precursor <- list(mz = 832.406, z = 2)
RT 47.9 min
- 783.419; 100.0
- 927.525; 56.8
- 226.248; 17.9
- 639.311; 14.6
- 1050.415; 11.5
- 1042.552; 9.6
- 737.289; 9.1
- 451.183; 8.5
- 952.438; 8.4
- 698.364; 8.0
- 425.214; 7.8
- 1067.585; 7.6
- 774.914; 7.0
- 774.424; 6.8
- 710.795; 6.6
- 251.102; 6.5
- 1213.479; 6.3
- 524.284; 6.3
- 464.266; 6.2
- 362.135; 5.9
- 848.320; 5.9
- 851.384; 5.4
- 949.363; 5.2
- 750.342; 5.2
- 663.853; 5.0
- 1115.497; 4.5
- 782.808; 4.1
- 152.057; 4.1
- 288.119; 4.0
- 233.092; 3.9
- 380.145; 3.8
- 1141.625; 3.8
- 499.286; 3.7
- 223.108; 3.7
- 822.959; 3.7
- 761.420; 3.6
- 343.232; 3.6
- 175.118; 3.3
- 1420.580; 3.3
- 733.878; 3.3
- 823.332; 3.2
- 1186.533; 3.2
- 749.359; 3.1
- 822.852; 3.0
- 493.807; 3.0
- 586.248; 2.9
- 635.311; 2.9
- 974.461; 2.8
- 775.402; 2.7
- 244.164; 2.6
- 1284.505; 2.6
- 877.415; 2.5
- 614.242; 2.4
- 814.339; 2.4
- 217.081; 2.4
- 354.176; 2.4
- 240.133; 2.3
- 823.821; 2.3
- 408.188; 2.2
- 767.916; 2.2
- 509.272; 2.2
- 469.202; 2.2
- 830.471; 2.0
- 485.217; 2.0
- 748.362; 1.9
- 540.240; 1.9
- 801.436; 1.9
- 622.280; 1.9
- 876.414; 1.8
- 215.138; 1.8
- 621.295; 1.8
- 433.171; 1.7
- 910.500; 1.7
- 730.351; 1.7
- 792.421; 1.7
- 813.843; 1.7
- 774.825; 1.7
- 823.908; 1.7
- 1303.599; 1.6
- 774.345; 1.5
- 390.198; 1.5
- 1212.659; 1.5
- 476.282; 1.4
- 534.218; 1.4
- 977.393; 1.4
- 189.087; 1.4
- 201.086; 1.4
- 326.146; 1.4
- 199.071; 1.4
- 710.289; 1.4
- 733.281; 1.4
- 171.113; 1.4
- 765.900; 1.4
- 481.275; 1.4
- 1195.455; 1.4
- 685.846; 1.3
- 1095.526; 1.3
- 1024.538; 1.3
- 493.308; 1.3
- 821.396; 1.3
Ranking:
  VAS[Phospho]NAVDPPKETLSR (0.99)
Share of listed intensity explained: 49%; Cleavages seen: 9 of 14; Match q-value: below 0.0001; Measured neutral mass: 1662.797 Da
Peak annotations: y_1 (175.118); y_4 (476.282); y_7 (830.471); y_8 (927.525); y_8^2 (464.266); y_9 (1042.552); y_10 (1141.625); y_11 (1212.659); y_12^2 (663.853); b_2 (171.113); b_7 (737.289); y_8-NH3 (910.500); y_9-H2O (1024.538); y_13-H3PO4^2 (698.364); y_14-H3PO4^2 (733.878); b_3-H3PO4 (240.133); b_4-H3PO4 (354.176); b_5-H3PO4 (425.214); b_6-H3PO4 (524.284); b_7-H3PO4 (639.311); b_11-NH3^2 (586.248); precursor-H3PO4^2 (783.419); internal TL (215.138)

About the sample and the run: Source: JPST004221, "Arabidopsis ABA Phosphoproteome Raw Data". The sample was sourced from Arabidopsis thaliana. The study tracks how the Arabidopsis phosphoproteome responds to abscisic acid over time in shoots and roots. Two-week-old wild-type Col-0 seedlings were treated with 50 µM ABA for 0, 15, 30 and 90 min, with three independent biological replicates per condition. Conditions of this sample: strain: Col-0; genotype: wild type; material: root; treatment: abscisic acid (ABA); dose: 50 µM; time: 0 min; extract: phosphopeptide enrichment (HAMMOC). Peptides were produced with trypsin as the protease. Spectra were acquired by HCD fragmentation; the instrument was Q Exactive.